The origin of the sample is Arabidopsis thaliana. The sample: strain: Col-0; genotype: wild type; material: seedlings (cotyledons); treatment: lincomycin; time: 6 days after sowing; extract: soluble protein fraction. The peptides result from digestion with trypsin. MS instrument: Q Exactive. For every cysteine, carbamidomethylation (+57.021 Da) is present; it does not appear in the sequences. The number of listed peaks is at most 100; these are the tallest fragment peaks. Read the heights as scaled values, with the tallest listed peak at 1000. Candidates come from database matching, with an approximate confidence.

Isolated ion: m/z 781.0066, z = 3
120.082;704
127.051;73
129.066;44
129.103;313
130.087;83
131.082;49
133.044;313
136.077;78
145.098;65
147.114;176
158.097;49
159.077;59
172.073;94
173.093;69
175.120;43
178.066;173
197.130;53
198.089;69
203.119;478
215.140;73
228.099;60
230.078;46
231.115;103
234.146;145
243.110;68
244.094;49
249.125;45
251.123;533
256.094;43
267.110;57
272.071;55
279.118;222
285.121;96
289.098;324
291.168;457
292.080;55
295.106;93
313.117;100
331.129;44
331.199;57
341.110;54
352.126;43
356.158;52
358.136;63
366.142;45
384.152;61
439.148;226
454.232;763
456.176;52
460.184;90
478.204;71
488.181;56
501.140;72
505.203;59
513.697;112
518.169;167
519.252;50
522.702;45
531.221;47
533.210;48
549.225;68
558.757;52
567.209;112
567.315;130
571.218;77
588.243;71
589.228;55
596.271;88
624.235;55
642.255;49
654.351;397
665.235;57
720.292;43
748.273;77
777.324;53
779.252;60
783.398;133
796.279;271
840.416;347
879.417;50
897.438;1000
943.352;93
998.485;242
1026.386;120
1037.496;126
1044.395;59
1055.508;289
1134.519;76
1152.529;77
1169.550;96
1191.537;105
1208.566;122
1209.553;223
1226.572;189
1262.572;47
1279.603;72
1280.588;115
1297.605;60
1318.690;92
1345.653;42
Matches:
#1 FMCQGGDFTAGNGTGGESIYGSK | 0.99
Theoretical neutral mass: 2339.9787 Da; Precursor mass error: +8.2 ppm; Intensity explained: 72%; Bond coverage: 20 of 22; Neutral mass: 2339.998 Da; Stretches of unproven order: F1-M2, G6-D7
Matched peaks:
* 147.11 = y1
* 234.15 = y2
* 291.17 = y3
* 454.23 = y4
* 567.32 = y5
* 654.35 = y6
* 783.40 = y7
* 840.42 = y8
* 897.44 = y9
* 998.49 = y10
* 1055.51 = y11
* 1169.55 = y12
* 1226.57 = y13
* 1297.61 = y14
* 279.12 = b2
* 439.15 = b3
* 567.21 = b4
* 624.24 = b5
* 796.28 = b7
* 943.35 = b8
* 1044.40 = b9
* 129.10 = y1-H2O
* 130.09 = y1-NH3
* 1037.50 = y11-H2O
* 519.25 = y11-H2O^2
* 1152.53 = y12-NH3
* 1208.57 = y13-H2O
* 1209.55 = y13-NH3
* 1279.60 = y14-H2O
* 1280.59 = y14-NH3
* 779.25 = b7-NH3
* 1026.39 = b9-H2O
* 251.12 = a2
* 129.07 = internal AG
* 131.08 = internal GT-CO
* 145.10 = internal TA-CO
* 159.08 = internal GT
* 172.07 = internal GN
* 173.09 = internal TA
* 230.08 = internal GGD
* 231.12 = internal FT-H2O
* 243.11 = internal QGG
* 244.09 = internal GGE
* 249.13 = internal FT
* 289.10 = internal CQ
* 292.08 = internal MC
* 331.13 = internal GGES
* 358.14 = internal QGGD
* 120.08 = imm(F)
* 133.04 = imm(C(cam))
* 136.08 = imm(Y)